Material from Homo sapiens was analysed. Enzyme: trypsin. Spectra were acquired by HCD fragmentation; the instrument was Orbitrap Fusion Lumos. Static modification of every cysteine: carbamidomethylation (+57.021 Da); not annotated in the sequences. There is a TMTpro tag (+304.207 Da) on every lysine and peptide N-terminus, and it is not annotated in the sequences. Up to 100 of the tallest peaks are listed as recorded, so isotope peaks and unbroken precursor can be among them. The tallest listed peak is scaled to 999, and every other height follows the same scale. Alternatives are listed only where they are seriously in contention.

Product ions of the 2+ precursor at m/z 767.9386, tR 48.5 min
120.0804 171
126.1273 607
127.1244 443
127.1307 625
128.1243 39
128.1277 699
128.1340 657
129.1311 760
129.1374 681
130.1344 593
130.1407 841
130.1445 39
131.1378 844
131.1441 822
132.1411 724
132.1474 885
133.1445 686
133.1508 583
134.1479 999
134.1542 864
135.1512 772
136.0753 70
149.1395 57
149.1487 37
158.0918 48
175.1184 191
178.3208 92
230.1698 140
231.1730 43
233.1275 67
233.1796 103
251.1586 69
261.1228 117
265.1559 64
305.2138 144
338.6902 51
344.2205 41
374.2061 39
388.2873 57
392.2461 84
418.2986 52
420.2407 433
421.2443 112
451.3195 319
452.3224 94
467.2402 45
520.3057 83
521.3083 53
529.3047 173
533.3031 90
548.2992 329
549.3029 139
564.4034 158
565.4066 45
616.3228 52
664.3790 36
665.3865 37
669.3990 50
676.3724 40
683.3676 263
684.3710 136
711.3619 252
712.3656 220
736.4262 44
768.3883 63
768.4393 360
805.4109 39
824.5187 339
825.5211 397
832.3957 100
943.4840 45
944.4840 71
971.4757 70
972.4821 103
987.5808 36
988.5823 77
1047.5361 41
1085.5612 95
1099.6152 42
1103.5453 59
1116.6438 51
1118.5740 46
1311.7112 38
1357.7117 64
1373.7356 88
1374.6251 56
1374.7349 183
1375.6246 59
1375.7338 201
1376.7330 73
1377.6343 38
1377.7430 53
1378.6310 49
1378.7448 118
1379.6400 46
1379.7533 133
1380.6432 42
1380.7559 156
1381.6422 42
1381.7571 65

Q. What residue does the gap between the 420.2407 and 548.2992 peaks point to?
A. The spacing comes out at 128.0585. That corresponds to glutamine (Q), residue mass 128.0586.

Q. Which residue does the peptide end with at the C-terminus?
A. Lysine [K].

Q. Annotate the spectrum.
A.
* 451.3195 = y1
* 564.4034 = y2
* 824.5187 = y4
* 987.5808 = y5
* 420.2407 = b1
* 548.2992 = b2
* 711.3619 = b3
* 971.4757 = b5
* 392.2461 = a1
* 520.3057 = a2
* 683.3676 = a3
* 943.4840 = a5
* 374.2061 = internal-PYL
* 136.0753 = Y immonium
* 305.2138 = whole tag
* 126.1273 = reporter
* 127.1244 = reporter
* 127.1307 = reporter
* 128.1243 = reporter
* 128.1277 = reporter
* 128.1340 = reporter
* 129.1311 = reporter
* 129.1374 = reporter
* 130.1344 = reporter
* 130.1407 = reporter
* 130.1445 = reporter
* 131.1378 = reporter
* 131.1441 = reporter
* 132.1411 = reporter
* 132.1474 = reporter
* 133.1445 = reporter
* 133.1508 = reporter
* 134.1479 = reporter
* 134.1542 = reporter
* 135.1512 = reporter
* 421.2443 = b1 iso1
* 452.3224 = y1 iso1
* 521.3083 = a2 iso1
* 549.3029 = b2 iso1
* 565.4066 = y2 iso1
* 684.3710 = a3 iso1
* 712.3656 = b3 iso1

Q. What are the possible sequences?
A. DQYPYLK [confident, 98%]

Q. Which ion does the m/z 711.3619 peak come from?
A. The peak at m/z 711.3619 is b3: the first 3 residues (DQY), charge 1+.

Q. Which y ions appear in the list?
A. y1, y2, y4 and y5.

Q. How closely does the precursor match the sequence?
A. From the calculated m/z, 767.9417, an error of -4.0 ppm follows.